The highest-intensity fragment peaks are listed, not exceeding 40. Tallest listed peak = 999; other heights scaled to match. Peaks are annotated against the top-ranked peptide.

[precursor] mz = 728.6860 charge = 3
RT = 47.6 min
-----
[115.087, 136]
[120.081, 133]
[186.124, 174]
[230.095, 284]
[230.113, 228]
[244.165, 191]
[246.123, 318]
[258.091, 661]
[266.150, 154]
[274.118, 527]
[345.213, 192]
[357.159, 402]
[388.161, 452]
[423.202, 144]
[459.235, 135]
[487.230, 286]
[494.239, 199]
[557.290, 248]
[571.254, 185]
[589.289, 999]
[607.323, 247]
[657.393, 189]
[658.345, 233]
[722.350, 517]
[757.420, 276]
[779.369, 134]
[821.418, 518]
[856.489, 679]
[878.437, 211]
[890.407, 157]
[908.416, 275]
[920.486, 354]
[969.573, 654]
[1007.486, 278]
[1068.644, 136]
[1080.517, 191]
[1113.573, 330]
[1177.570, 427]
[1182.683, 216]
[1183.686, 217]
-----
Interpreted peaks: {"y3": 423.202, "y4": 494.239, "y5": 607.323, "y6": 722.350, "y7": 821.418, "y8": 920.486, "y9": 1080.517, "y10": 1177.570, "y10^2": 589.289, "b8": 908.416, "b9": 1007.486, "y7-CH4SO": 757.420, "y8-CH4SO": 856.489, "y10-CH4SO": 1113.573, "y10-CH4SO^2": 557.290, "b8-H2O": 890.407, "internal-VPC(cam)": 357.159, "internal-PC(cam)VVD": 571.254, "immonium F": 120.081}
What it could be:
1. VIM(ox)QDFTGVPC(cam)VVDLATM(ox)R (99%)
Theoretical neutral mass: 2183.0425 Da
Intensity explained: 53%
Cleavages seen: 9 of 18
Precursor neutral mass: 2183.036 Da
Stretches of unproven order: V1-G8, T17-R19

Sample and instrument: Proteins were cut into peptides with trypsin. The measurements used Orbitrap Exploris 480 as the mass spectrometer and HCD for fragmentation.